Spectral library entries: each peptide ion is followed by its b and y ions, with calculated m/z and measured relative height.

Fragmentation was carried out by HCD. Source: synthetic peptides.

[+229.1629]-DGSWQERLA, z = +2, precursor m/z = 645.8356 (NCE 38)
(203.1390,14) [y2]
(345.1971,100) [b1]
(359.2401,41) [y3]
(402.2186,17) [b2]
(488.2827,10) [y4]
(489.2506,88) [b3]
(544.7698,52) [b7^2]
(616.3413,14) [y5]
(675.3300,56) [b4]
(802.4206,9) [y6]
(803.3885,51) [b5]
(932.4312,18) [b6]
(946.4741,83) [y8]

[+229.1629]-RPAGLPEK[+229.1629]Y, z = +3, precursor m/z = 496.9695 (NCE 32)
(182.0812,38) [y1]
(193.6393,4) [b1^2]
(306.1950,21) [b4^2]
(362.7370,28) [b5^2]
(383.2209,46) [y4^2]
(386.2713,12) [b1]
(475.7847,19) [b7^2]
(539.3391,38) [y2]
(611.3827,8) [b4]
(668.3817,55) [y3]
(724.4667,21) [b5]
(765.4344,100) [y4]
(935.5400,6) [y6]
(1103.6299,7) [y8]

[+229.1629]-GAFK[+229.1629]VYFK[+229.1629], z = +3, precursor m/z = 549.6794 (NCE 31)
(287.1917,16) [b1]
(358.2288,23) [b2]
(376.2757,48) [y1]
(431.7812,70) [b4^2]
(481.3154,100) [b5^2]
(505.2972,13) [b3]
(523.3442,69) [y2]
(562.8470,89) [b6^2]
(571.8705,28) [y5^2]
(636.3813,44) [b7^2]
(645.4047,86) [y6^2]
(680.9233,27) [y7^2]
(686.4075,83) [y3]
(785.4759,42) [y4]
(961.6235,7) [b5]

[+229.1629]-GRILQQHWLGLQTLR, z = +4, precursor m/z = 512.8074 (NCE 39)
(175.1190,14) [y1]
(222.1500,2) [b2^2]
(288.2030,3) [y2]
(335.2341,1) [b4^2]
(354.8839,3) [b7^3]
(389.2507,9) [y3]
(399.2634,6) [b5^2]
(416.9103,10) [b8^3]
(454.6050,3) [b9^3]
(463.2927,43) [b6^2]
(473.6121,6) [b10^3]
(517.3093,16) [y4]
(531.8221,100) [b7^2]
(624.8618,7) [b8^2]
(625.3702,5) [b14^3]
(630.3933,7) [y5]
(681.4038,3) [b9^2]
(687.4148,48) [y6]
(709.9146,6) [b10^2]
(766.4566,1) [b11^2]
(797.5195,2) [b5]
(800.4988,21) [y7]
(925.5781,10) [b6]
(986.5782,2) [y8]
(1062.6370,1) [b7]

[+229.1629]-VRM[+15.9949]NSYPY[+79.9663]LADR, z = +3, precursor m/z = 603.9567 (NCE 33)
(175.1190,71) [y1]
(243.1735,6) [b2^2]
(290.1459,9) [y2]
(316.6912,4) [b3^2]
(329.2386,3) [b1]
(361.1830,2) [y3]
(373.7127,9) [b4^2]
(407.6784,36) [y6^2]
(417.2287,24) [b5^2]
(474.2671,5) [y4]
(489.2101,4) [y7^2]
(498.7603,60) [b6^2]
(547.2867,2) [b7^2]
(668.8016,7) [b8^2]
(717.2968,5) [y5]
(725.3436,7) [b9^2]
(760.8621,5) [b10^2]
(814.3495,100) [y6]
(818.3756,22) [b11^2]
(833.4501,2) [b5]
(977.4128,14) [y7]
(996.5134,4) [b6]
(1064.4448,3) [y8]
(1178.4878,2) [y9]

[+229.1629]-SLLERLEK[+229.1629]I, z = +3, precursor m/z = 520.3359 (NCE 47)
(132.1019,6) [y1]
(317.2022,58) [b1]
(414.7607,19) [b5^2]
(430.2863,100) [b2]
(489.3598,41) [y2]
(535.8240,10) [b7^2]
(543.3704,79) [b3]
(565.3608,11) [y7^2]
(618.4024,47) [y3]
(621.9028,12) [y8^2]
(672.4130,40) [b4]
(731.4865,26) [y4]

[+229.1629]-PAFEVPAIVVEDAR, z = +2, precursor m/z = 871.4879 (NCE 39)
(175.1190,17) [y1]
(246.1561,100) [y2]
(327.2230,1) [b1]
(361.1830,10) [y3]
(398.2601,22) [b2]
(490.2256,2) [y4]
(545.3285,13) [b3]
(589.2940,2) [y5]
(674.3711,38) [b4]
(688.3624,2) [y6]
(773.4395,22) [b5]
(870.4922,1) [b6]
(872.4836,15) [y8]
(941.5294,8) [b7]
(969.5364,13) [y9]
(1054.6134,4) [b8]
(1068.6047,6) [y10]
(1153.6819,1) [b9]
(1197.6473,3) [y11]
(1344.7158,2) [y12]
(1415.7529,1) [y13]

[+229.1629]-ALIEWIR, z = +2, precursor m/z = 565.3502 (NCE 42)
(175.1190,80) [y1]
(288.2030,9) [y2]
(301.2073,36) [b1]
(414.2914,54) [b2]
(474.2823,30) [y3]
(527.3754,43) [b3]
(603.3250,6) [y4]
(656.4180,100) [b4]
(716.4090,8) [y5]
(829.4930,10) [y6]
(842.4974,15) [b5]

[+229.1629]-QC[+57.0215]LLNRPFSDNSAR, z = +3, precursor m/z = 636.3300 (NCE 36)
(120.0811,3) [imm(F)]
(175.1190,68) [y1]
(246.1561,5) [y2]
(333.1881,5) [y3]
(358.2288,16) [b1]
(447.2310,78) [y4]
(507.7894,44) [b6^2]
(518.2595,38) [b2]
(525.2598,3) [y9^2]
(556.3158,7) [b7^2]
(562.2579,7) [y5]
(629.8500,4) [b8^2]
(631.3435,51) [b3]
(638.8233,6) [y11^2]
(649.2900,21) [y6]
(673.3660,7) [b9^2]
(695.3653,11) [y12^2]
(730.8795,82) [b10^2]
(744.4276,27) [b4]
(775.3806,22) [y13^2]
(787.9010,30) [b11^2]
(796.3584,15) [y7]
(831.4170,29) [b12^2]
(858.4705,19) [b5]
(866.9355,30) [b13^2]
(893.4112,100) [y8]
(1549.7540,2) [y13]

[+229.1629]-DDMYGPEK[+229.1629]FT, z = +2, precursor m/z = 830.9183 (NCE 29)
(345.1971,33) [b1]
(425.7472,1) [y5^2]
(460.2241,100) [b2]
(591.2646,32) [b3]
(624.3918,23) [y3]
(697.8550,67) [b8^2]
(753.4344,1) [y4]
(754.3279,34) [b4]
(771.3892,61) [b9^2]
(811.3494,26) [b5]
(850.4872,19) [y5]
(907.5087,37) [y6]
(1037.4447,13) [b7]
(1070.5720,16) [y7]
(1201.6124,22) [y8]
(1316.6394,9) [y9]

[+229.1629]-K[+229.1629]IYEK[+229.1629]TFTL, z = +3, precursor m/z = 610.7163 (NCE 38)
(132.1019,6) [y1]
(233.1496,16) [y2]
(294.2177,28) [b1^2]
(350.7597,23) [b2^2]
(432.2914,21) [b3^2]
(496.8127,17) [b4^2]
(587.4281,9) [b1]
(675.4417,9) [b5^2]
(725.9655,11) [b6^2]
(799.4997,6) [b7^2]
(838.5236,100) [y5]
(850.0235,4) [b8^2]
(967.5662,7) [y6]
(992.6181,5) [b4]
(1130.6295,16) [y7]
(1243.7135,7) [y8]

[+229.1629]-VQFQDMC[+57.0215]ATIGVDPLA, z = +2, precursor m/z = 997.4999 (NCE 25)
(203.1390,7) [y2]
(300.1918,100) [y3]
(329.2386,2) [b1]
(415.2187,47) [y4]
(457.2972,3) [b2]
(571.3086,12) [y6]
(604.3656,2) [b3]
(684.3926,10) [y7]
(732.4242,5) [b4]
(785.4404,3) [y8]
(847.4511,13) [b5]
(978.4916,19) [b6]
(1138.5222,13) [b7]
(1209.5593,20) [b8]
(1310.6071,29) [b9]
(1423.6912,36) [b10]
(1480.7126,16) [b11]
(1579.7810,37) [b12]
(1694.8080,39) [b13]

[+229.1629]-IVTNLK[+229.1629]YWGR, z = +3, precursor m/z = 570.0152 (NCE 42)
(175.1190,64) [y1]
(232.1404,19) [y2]
(343.2543,81) [b1]
(418.2197,19) [y3]
(442.3227,45) [b2]
(469.7741,4) [y5^2]
(526.3162,8) [y6^2]
(543.3704,25) [b3]
(564.3813,100) [b6^2]
(581.2831,25) [y4]
(583.3376,9) [y7^2]
(633.8615,19) [y8^2]
(645.9129,38) [b7^2]
(657.4133,38) [b4]
(683.3956,49) [y9^2]
(738.9526,6) [b8^2]
(767.4633,23) [b9^2]
(770.4974,15) [b5]
(938.5410,6) [y5]
(1051.6250,4) [y6]
(1165.6680,6) [y7]
(1266.7156,11) [y8]
(1365.7841,6) [y9]